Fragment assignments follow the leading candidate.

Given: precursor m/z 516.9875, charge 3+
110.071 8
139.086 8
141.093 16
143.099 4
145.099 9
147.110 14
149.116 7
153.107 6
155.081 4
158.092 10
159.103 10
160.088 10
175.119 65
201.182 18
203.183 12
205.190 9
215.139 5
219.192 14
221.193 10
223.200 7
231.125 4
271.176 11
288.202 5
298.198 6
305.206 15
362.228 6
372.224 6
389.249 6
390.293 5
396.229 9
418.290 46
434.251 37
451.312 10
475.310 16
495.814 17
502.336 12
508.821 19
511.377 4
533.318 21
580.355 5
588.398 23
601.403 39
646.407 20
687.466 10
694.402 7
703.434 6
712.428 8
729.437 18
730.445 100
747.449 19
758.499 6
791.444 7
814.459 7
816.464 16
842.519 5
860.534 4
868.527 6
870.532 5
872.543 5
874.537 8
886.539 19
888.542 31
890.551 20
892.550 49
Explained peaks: 362.228 b1; 396.229 y4^2; 451.312 y1; 475.310 b2; 580.355 y2; 588.398 b3; 687.466 b4; 694.402 y3; 758.499 b5; 791.444 y4
Sequence: [+304.2054]-GLLVAPNEK[+304.2054]
Estimated probability: 90%
Other contenders: none found
Modified residues: an iTRAQ 8-plex tag on the N-terminus and an iTRAQ 8-plex tag on K9
Formula: C56[13C]14H121N17[15N]2O19
Calculated monoisotopic mass: 1547.9497 Da
Precursor mass error: -5.8 ppm
Matched intensity: 11%
Backbone bonds with an ion: 8 of 8
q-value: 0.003
Taxon: Penaeus vannamei
Precursor neutral mass: 1547.941 Da
Order taken from the database: none

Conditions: The sample was prepared from Penaeus vannamei. Experimental condition: material: hepatopancreas; treatment: white spot syndrome virus infection; time: 12 h post infection. For digestion, trypsin was used. Instrument for these spectra: Q Exactive HF.